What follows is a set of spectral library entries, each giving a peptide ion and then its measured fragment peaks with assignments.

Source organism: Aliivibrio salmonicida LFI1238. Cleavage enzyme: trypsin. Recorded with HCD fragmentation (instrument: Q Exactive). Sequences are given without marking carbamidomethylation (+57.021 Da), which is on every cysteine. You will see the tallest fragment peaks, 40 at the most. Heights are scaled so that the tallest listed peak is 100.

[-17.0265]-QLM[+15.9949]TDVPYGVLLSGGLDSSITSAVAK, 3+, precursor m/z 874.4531
197.128 5 a2
199.180 5
201.123 5 y2-NH3
218.150 16 y2
231.080 8 int(M[+15.9949]T-H2O)
233.128 13 int(PY-CO)
249.090 6 int(M[+15.9949]T)
261.123 10 int(PY)
270.181 5 int(GVL)
308.160 9 b3-CH4SO
317.218 9 y3
318.145 24 int(PYG)
364.117 7 int(M[+15.9949]TD)
372.158 100 b3
388.255 7 y4
389.218 21
417.213 30 int(VPYG)
455.196 20 b4-H2O
473.206 10 b4
475.287 11 y5
502.302 9
530.297 25 int(PYGVL)
570.222 41 b5-H2O
576.335 18 y6
588.233 61 b5
615.387 5
641.296 5
643.382 12 int(PYGVLL)
669.289 12 b6-H2O
687.301 21 b6
689.419 8 y7
776.450 8 y8
863.482 19 y9
978.509 28 y10
1091.593 6 y11
1148.615 13 y12
1205.637 24 y13
1292.669 29 y14
1405.752 12 y15
1518.838 8 y16
Confidence: confident

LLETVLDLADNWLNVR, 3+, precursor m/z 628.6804
130.065 16
136.076 14
159.092 69 imm(W)
173.129 20 int(TV-CO)
175.119 42 y1
183.113 8 int(TV-H2O)
185.165 10 int(VL-CO)
199.180 81 a2
201.123 34 int(TV)
213.087 23 int(ET-H2O)
213.160 11 int(VL)
227.175 43 b2
229.118 24 int(LD)
231.097 9 int(ET)
243.134 10 int(LE)
274.187 15 y2
300.156 9 int(DLA)
312.155 21 int(ETV-H2O)
326.171 13
328.186 11 int(VLD)
330.165 10 int(ETV)
342.202 11 int(LDL)
356.217 9 b3
371.203 9 y3-NH3
388.230 57 y3
425.240 14
439.255 12 b4-H2O
457.266 9 b4
501.314 100 y4
538.324 20 b5-H2O
556.335 13 b5
687.393 37 y5
784.444 11 b7
801.436 36 y6
899.437 15 y7-NH3
916.462 43 y7
970.476 14 y8-NH3
987.499 30 y8
1100.586 8 y9
1216.615 10
Confidence: confident

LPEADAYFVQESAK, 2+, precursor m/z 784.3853
110.072 37
120.081 39 imm(F)
129.102 96 y1-H2O
130.086 26 y1-NH3
136.076 54 imm(Y)
147.113 47 y1
175.119 27
180.102 95
183.149 49 a2
197.128 23
199.108 62 int(PE-CO)
201.123 16 y2-NH3
211.144 52 b2
212.103 16
227.103 100 int(PE)
228.134 23 int(VQ)
258.108 15 int(QE)
260.197 20
261.127 24
298.140 54 int(PEA)
305.181 29 y3
340.186 25 b3
350.135 15 int(DAY)
385.255 16
413.166 44 int(PEAD)
434.225 17 y4
484.205 19 int(PEADA)
526.251 15 b5
562.284 18 y5
661.351 44 y6
704.394 18
727.843 31 y13++
808.420 42 y7
971.486 35 y8
1042.520 29 y9
1064.617 21
1157.546 28 y10
1228.586 49 y11
1308.669 16
1357.627 27 y12
Confidence: confident

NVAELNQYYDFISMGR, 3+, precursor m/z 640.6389
136.076 100 imm(Y)
147.113 14
157.134 12
158.093 9 y1-NH3
169.097 9
173.128 9 int(IS-CO)
175.087 11
175.119 28 y1
186.124 46 a2
187.144 10
197.129 10
199.181 10
201.087 12 int(AE)
201.123 16 int(IS)
212.103 10
214.119 26 b2
215.139 11
227.103 11
228.134 9 int(LN)
229.118 9
233.165 11
235.108 11
243.109 11 int(NQ)
244.166 9
258.145 9
279.098 9 int(YD)
285.156 9 b3
325.186 9
342.129 10
414.199 12 b4
450.213 46 y4
563.297 25 y5
570.242 18
625.308 11
710.364 31 y6
825.391 27 y7
827.432 9
895.429 14
988.456 27 y8
1151.512 9 y9
Confidence: confident